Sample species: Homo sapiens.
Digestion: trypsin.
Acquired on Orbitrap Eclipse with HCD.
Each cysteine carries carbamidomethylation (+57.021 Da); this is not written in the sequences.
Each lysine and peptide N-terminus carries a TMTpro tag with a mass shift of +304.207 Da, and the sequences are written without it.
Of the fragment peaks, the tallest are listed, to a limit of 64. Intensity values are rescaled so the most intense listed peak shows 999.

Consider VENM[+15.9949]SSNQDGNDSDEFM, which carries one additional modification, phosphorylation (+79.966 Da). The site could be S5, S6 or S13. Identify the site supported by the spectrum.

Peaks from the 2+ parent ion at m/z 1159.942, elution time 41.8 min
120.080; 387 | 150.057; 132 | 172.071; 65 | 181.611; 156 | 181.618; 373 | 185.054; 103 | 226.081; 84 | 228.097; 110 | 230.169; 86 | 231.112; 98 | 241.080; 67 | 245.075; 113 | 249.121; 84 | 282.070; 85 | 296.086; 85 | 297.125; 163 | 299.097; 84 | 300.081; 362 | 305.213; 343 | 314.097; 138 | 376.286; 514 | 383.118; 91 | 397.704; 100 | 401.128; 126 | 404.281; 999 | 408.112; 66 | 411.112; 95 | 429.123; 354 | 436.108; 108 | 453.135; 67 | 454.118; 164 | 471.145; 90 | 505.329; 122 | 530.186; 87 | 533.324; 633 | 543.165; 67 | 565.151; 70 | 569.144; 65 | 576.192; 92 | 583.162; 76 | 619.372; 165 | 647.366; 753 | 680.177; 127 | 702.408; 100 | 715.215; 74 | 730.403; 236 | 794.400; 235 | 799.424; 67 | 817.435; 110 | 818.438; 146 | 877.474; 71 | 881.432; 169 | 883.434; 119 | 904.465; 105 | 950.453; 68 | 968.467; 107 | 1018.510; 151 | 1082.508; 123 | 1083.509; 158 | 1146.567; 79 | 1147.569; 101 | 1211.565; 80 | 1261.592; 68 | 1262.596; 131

The answer is S13, corresponding to VENM[+15.9949]SSNQDGNDS[+79.9663]DEFM. A fit to b(6) at 968.467 and b(7) at 1082.508 is obtained with S13 and not with S6. S13 accounts for b(5) at 881.432, b(6) at 968.467 and b(7) at 1082.508, which S5 cannot do.

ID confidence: 99%
Fragment matches:
404.281	b(1)
647.366	b(3)
533.324	b(2)
376.286	a(1)
120.080	immonium F
305.213	whole tag
730.403	b(4)-CH4SO
794.400	b(4)
881.432	b(5)
619.372	a(3)
297.125	y(2)
1083.509	b(7) M+1
1018.510	b(7)-CH4SO
150.057	y(1)
1082.508	b(7)
505.329	a(2)
245.075	internal DE
817.435	b(5)-CH4SO
968.467	b(6)
904.465	b(6)-CH4SO
1147.569	b(8)-CH4SO M+1
1146.567	b(8)-CH4SO
950.453	b(6)-H2O
1261.592	b(9)-CH4SO
172.071	internal GN